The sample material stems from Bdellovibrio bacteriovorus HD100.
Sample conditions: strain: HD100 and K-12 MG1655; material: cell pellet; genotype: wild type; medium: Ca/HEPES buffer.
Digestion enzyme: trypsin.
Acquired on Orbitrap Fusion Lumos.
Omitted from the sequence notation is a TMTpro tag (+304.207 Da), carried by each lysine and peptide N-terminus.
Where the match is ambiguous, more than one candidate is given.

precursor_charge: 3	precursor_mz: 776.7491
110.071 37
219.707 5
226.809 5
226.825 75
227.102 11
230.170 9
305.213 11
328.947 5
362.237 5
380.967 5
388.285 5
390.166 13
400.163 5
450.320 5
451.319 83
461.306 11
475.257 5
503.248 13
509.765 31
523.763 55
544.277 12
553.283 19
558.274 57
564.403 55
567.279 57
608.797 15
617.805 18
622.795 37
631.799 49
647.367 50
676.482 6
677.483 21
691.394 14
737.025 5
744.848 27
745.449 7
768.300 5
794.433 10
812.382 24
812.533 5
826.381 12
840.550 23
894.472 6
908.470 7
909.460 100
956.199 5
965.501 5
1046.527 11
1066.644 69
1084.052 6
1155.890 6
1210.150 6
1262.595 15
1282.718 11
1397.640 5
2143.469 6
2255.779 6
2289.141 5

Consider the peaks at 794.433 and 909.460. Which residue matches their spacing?
With a residue mass of 115.027, aspartate (D) matches the gap of 115.027.

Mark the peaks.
[(451.319, "y1 +K"), (564.403, "y2 +I"), (677.483, "y3 +L"), (840.550, "y4 +Y"), (1066.644, "y6 +PE"), (1282.718, "y8 +SE"), (362.237, "b1 +G"), (461.306, "b2 +V"), (647.367, "b4 +AD"), (794.433, "b5 +F"), (909.460, "b6 +D"), (1046.527, "b7 +H"), (523.763, "b7^2"), (567.279, "b8^2 +S"), (1262.595, "b9 +E"), (631.799, "b9^2"), (744.848, "b11^2 +PE"), (826.381, "b12^2 +Y"), (558.274, "b8-H2O^2"), (622.795, "b9-H2O^2"), (227.102, "internal-EP"), (390.166, "internal-PEY"), (400.163, "internal-FDH"), (503.248, "internal-PEYL"), (110.071, "immonium H"), (305.213, "tag ion")]

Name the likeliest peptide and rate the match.
#1 GVADFDHSEPEYLIK, probability 99%

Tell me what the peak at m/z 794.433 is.
The m/z 794.433 peak is b5, meaning the first 5 residues (GVADF), charge 1+.

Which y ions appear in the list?
y1, y2, y3, y4, y6 and y8.

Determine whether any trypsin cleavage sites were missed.
None.